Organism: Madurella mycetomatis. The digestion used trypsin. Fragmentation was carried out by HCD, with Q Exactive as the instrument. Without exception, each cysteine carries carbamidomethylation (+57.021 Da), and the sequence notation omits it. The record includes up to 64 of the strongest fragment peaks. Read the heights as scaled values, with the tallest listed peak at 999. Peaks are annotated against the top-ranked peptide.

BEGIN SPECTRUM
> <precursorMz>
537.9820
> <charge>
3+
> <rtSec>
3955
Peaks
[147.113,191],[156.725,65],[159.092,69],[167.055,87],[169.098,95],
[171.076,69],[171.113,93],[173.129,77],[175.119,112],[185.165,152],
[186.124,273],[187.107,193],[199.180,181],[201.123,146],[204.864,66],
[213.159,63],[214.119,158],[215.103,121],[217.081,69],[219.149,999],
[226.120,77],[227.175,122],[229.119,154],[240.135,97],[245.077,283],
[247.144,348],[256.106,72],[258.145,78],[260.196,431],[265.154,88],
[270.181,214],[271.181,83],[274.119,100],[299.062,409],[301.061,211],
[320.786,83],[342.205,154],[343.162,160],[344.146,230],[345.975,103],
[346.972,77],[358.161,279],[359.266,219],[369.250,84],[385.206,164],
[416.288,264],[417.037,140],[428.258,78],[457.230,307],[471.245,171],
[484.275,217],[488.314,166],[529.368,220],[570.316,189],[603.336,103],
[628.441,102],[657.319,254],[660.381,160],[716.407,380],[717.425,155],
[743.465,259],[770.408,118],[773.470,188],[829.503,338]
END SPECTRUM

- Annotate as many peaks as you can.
  - y1, 147.113
- y2, 260.196
- y3, 359.266
- y4, 416.288
- y5, 529.368
- y6, 628.441
- y7, 743.465
- b2, 214.119
- b3, 343.162
- b6, 657.319
- b7, 770.408
- a2, 186.124
- int(VIG), 270.181
- int(VIGV), 369.250
- int(DVIG), 385.206

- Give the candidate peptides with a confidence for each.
  NVEKDAIVDVIGVLK - 0.99

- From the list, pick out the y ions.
  y1, y2, y3, y4, y5, y6 and y7.

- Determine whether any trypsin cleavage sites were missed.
  1, on the C-terminal side of K4.

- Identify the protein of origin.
  Replication protein A subunit (MMYC01_202965, A0A175WDP8), residues 298 to 312.

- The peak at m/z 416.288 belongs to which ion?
  Ion y4 is the peak at m/z 416.288: the last 4 residues (GVLK), charge 1+.